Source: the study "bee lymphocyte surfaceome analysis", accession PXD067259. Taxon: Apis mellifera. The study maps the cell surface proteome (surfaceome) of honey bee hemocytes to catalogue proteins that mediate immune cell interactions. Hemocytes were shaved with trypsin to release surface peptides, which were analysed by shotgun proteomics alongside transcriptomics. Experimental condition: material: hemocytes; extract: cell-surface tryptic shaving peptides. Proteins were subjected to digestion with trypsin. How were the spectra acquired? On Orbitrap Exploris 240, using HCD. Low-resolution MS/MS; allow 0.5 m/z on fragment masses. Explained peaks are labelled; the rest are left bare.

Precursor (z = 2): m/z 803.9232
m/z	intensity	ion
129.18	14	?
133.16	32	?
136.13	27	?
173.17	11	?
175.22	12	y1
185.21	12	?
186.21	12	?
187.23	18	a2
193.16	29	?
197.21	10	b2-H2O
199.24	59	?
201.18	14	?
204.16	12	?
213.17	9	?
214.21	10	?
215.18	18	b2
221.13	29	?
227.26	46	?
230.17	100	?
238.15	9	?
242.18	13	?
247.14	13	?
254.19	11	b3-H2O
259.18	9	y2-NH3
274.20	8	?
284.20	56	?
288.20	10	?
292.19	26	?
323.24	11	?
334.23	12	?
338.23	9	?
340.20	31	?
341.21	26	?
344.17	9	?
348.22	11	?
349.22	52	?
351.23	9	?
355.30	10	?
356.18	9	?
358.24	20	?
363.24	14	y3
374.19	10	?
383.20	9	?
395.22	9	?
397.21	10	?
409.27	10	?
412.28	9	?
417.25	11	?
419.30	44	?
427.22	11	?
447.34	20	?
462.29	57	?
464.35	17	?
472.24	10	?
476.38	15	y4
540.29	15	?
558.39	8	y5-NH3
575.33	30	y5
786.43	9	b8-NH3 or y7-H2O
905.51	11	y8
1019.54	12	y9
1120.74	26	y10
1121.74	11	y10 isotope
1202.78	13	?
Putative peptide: ITGSQTNTTQVLSTR
Confidence: 0.90
PTMs: none
Calculated mass: 1605.8322 Da
Matched intensity: 17%
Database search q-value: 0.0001
Protein: Uncharacterized protein LOC100577280 (LOC100577280, A0A7M7SPR3)
Order not fixed by the main ion series: I1-T2, G3-Q5, T8-Q10, S13-T14